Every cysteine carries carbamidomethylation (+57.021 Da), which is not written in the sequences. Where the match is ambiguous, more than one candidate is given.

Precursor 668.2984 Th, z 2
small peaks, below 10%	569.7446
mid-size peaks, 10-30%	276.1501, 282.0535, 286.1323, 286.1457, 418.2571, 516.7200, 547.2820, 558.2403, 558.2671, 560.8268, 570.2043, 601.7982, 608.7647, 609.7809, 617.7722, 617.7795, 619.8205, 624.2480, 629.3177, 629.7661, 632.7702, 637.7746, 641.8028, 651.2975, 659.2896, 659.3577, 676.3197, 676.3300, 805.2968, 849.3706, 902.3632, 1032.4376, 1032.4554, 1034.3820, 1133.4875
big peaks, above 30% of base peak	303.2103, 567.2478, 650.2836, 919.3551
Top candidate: TTTIY[+79.9663]EEDKR
Confidence: very strong
Modifications: phosphorylation on Y5
Cleavages seen: 7 of 9
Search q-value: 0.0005
Organism: Homo sapiens
Neutral mass: 1334.582 Da
Residues the ladder does not order: E7-D8, K9-R10
Ion assignments: 303.2103 (y2); 516.7200 (y7²⁺); 547.2820 (y4); 558.2403 (y8-H2O²⁺); 567.2478 (y8²⁺); 608.7647 (y9-H2O²⁺); 617.7722 (y9²⁺); 659.2896 (precursor-H2O²⁺); 676.3300 (y5); 919.3551 (y6); 1032.4376 (y7); 1133.4875 (y8)

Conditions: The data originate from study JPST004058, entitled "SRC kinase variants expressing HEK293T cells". Organism(s): Homo sapiens. The sample: strain: HEK293T; material: cell lysate; extract: TiO2 phosphopeptide enrichment. Digested with trypsin.